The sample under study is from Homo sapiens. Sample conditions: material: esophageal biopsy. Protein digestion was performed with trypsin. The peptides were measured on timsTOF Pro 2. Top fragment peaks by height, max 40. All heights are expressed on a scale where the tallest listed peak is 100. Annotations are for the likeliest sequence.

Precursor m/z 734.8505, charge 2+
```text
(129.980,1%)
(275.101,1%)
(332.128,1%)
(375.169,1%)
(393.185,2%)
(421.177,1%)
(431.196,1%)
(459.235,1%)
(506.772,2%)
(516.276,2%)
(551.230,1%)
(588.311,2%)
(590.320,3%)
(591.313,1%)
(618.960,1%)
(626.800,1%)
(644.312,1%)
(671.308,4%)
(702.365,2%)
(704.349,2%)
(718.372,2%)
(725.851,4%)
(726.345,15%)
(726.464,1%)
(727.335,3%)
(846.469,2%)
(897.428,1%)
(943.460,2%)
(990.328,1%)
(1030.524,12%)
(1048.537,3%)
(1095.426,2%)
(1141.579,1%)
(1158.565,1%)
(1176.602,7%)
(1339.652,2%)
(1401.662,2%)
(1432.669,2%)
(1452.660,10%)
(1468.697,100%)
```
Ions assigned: y(5) (590.32); y(6) +Q (718.37); y(7) +K (846.47); y(8) +W(+15.99) (1048.54); y(10) +GA (1176.60); y(11) +Y (1339.65); b(4) (421.18); y(8)-H2O (1030.52); b(2)-H2O (275.10); b(3)-H2O (332.13); b(7)-H2O(2+) (431.20); parent-H2O(2+) (725.85); parent-NH3(2+) (726.35); internal-W(+15.99)KQ (459.24)
Best match: EYGAW(+15.99)KQQVESK
Certainty: strong, 90%
Molecular formula: C65H97N17O22 | Calculated monoisotopic mass: 1467.6994 Da | Error: -8.8 ppm | Bonds covered: 6 of 11 | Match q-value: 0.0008 | Source protein: Galectin-10 (CLC, Q05315) | Protein's organism: Homo sapiens